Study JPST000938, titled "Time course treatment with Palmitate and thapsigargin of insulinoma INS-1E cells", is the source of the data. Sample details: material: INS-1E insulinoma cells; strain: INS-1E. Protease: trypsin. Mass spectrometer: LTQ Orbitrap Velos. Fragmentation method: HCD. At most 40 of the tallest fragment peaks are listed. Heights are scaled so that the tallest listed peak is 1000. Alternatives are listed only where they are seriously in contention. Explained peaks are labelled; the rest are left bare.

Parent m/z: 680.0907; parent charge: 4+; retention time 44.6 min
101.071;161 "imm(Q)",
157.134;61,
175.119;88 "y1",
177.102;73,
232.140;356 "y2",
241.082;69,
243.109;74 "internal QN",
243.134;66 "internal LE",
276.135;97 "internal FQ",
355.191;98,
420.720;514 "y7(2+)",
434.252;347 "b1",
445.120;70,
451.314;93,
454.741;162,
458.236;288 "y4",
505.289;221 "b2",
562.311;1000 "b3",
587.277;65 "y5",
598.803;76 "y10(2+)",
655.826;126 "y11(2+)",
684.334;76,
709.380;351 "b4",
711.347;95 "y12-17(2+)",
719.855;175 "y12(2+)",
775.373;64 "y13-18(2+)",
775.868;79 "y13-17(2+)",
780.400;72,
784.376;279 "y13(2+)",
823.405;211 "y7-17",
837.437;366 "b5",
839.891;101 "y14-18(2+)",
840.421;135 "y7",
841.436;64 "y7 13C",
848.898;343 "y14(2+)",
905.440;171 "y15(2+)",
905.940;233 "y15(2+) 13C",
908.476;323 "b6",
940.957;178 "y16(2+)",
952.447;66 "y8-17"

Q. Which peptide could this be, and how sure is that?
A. [+304.2054]-EAGFQALEEQNQVEPREPEGR (0.99)